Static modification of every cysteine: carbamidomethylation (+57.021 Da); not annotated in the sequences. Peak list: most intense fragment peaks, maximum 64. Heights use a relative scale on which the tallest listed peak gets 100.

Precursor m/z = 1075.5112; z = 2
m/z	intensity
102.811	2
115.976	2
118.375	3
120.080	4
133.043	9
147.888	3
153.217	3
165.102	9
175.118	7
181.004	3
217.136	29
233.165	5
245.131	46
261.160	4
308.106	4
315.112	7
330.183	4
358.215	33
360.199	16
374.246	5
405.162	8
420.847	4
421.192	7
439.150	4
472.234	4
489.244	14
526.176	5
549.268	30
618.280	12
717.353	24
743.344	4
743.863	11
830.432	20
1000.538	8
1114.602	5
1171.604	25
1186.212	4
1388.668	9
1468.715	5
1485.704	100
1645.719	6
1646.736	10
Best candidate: MLLFCPGCGNGLIVEEGQR - very strong, 99%
Error: -1.9 ppm
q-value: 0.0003
Precursor neutral mass: 2149.008 Da
Identified fragments:
102.811	2	unassigned
115.976	2	unassigned
118.375	3	unassigned
120.080	4	immonium F
133.043	9	immonium C(cam)
147.888	3	unassigned
153.217	3	unassigned
165.102	9	unassigned
175.118	7	y1+
181.004	3	unassigned
217.136	29	a2+
233.165	5	internal-LF-CO
245.131	46	b2+
261.160	4	internal-LF
308.106	4	internal-FC
315.112	7	internal-CPG
330.183	4	unassigned
358.215	33	b3+
360.199	16	y3+
374.246	5	internal-LLF
405.162	8	unassigned
420.847	4	unassigned
421.192	7	internal-LFC
439.150	4	unassigned
472.234	4	unassigned
489.244	14	y4+
526.176	5	unassigned
549.268	30	unassigned
618.280	12	y5+
717.353	24	y6+
743.344	4	unassigned
743.863	11	unassigned
830.432	20	y7+
1000.538	8	y9+
1114.602	5	unassigned
1171.604	25	y11+
1186.212	4	unassigned
1388.668	9	y13+
1468.715	5	unassigned
1485.704	100	y14+
1645.719	6	y15+
1646.736	10	y15+ 13C

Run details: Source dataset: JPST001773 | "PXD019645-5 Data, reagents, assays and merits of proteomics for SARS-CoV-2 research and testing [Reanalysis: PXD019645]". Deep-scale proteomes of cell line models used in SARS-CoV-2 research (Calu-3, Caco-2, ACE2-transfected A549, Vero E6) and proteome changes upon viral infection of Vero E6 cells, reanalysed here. Protein cleavage by trypsin. The mass spectrometer used for acquisition was Orbitrap Fusion Lumos.